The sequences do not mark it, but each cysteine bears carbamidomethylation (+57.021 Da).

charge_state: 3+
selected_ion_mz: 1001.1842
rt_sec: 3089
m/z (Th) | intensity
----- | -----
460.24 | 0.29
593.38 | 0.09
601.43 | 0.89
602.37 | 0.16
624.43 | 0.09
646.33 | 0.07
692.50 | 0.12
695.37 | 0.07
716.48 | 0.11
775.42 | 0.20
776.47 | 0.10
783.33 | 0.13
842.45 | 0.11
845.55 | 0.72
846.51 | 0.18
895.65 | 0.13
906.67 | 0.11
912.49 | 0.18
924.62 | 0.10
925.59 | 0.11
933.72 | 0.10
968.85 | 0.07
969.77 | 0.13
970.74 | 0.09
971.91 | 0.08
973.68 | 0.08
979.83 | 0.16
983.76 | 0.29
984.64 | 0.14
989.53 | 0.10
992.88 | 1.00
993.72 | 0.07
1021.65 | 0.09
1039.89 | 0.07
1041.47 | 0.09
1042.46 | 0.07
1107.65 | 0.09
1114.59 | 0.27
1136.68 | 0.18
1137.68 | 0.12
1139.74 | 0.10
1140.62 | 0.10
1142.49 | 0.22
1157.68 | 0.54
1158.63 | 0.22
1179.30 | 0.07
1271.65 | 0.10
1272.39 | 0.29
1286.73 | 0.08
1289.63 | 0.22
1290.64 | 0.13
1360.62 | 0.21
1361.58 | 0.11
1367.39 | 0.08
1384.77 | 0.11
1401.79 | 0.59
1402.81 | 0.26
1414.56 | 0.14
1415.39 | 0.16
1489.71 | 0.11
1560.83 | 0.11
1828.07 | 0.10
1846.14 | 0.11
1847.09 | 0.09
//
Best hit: SHGVVLVVDDDRRPLGLVSPDEADGIDR - 90%
Modifications: none
Precursor error: +1.4 ppm
Share of listed intensity explained: 20%
Cleavages seen: 10 of 27
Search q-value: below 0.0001
Order not fixed by the main ion series: S1-G3, V4-L6, V8-D10, R12-G16, L17-D21, A23-D24, G25-D27
Peak assignments: 460.24 -> y_4 | 646.33 -> y_6 | 775.42 -> y_7 | 1286.73 -> y_12 | 933.72 -> y_17²⁺ | 1360.62 -> y_25²⁺ | 593.38 -> b_6 | 692.50 -> b_7 | 1021.65 -> b_10 | 1136.68 -> b_11 | 1114.59 -> b_21²⁺ | 1271.65 -> b_24²⁺ | 1414.56 -> b_27²⁺ | 924.62 -> y_17-H2O²⁺ | 776.47 -> y_7 isotope | 1137.68 -> b_11 isotope

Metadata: The origin of the sample is Cutibacterium granulosum DSM 20700. Enzyme: trypsin. How were the spectra acquired? On Orbitrap Fusion Lumos, using CID. Fragment tolerance: 0.5 m/z.